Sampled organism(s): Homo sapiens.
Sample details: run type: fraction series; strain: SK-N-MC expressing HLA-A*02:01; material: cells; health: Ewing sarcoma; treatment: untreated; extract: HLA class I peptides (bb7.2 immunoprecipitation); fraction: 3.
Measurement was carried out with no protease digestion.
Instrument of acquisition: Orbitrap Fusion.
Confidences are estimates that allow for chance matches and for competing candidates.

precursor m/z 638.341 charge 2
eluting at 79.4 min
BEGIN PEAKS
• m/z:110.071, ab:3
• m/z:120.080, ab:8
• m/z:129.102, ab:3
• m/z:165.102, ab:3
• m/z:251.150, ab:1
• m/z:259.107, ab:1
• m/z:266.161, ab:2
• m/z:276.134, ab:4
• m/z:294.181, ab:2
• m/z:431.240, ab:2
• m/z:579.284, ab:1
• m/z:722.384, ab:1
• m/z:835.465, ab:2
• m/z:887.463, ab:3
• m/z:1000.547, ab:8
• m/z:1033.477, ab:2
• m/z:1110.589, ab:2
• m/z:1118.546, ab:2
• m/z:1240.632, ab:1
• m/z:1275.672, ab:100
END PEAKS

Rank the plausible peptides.
FQIEDVIHKF (almost certain, 99%)

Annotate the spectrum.
110.071 → Imm-H
120.080 → Imm-F
259.107 → b2-NH3
276.134 → b2
294.181 → y2
431.240 → y3
887.463 → y7
1000.547 → y8
1110.589 → b9
1275.672 → precursor

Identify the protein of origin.
Disks large-associated protein 5 (DLGAP5, Q15398), residues 515 to 524.

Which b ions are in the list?
b2 and b9.

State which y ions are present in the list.
y2, y3, y7 and y8.